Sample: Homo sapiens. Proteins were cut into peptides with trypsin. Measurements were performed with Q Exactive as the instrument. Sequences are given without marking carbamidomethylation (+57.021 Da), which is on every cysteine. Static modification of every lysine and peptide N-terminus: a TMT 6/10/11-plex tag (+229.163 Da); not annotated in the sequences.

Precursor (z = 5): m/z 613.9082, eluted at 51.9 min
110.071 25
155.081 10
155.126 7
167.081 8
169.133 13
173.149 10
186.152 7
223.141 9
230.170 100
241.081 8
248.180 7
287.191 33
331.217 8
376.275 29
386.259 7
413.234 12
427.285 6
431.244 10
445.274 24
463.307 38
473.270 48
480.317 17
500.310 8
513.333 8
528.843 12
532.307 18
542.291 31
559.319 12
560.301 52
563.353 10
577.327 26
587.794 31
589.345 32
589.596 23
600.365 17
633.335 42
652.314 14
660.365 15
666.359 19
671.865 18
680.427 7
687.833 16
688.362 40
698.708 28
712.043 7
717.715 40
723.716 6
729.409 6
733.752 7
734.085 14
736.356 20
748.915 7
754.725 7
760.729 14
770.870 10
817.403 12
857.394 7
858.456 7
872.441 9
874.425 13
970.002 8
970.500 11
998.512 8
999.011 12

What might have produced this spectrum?
GWSQEGPVKS(ph)PAECREEHSK
Confidence: 0.99

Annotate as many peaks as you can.
y1 (376.28), y2 (463.31), y3 (600.37), y4 (729.41), y5 (858.46), y7²⁺ (587.79), y8²⁺ (652.31), y9²⁺ (687.83), y10²⁺ (736.36), b1 (287.19), b2 (473.27), b3 (560.30), b4 (688.36), b5 (817.40), b6 (874.43), y11-H3PO4²⁺ (770.87), b3-H2O (542.29), b6-NH3 (857.39), b10-H3PO4²⁺ (748.92), a2 (445.27), a3 (532.31), a4 (660.37), GP internal (155.08), imm. H (110.07), tag ion (230.17)

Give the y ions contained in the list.
y1, y2, y3, y4, y5, y7, y8, y9 and y10.

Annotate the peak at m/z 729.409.
The peak at m/z 729.409 is y4: the last 4 residues (EHSK), charge 1+.

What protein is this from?
182 kDa tankyrase-1-binding protein (TNKS1BP1, Q9C0C2), residues 219 to 238.

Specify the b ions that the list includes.
b1, b2, b3, b4, b5 and b6.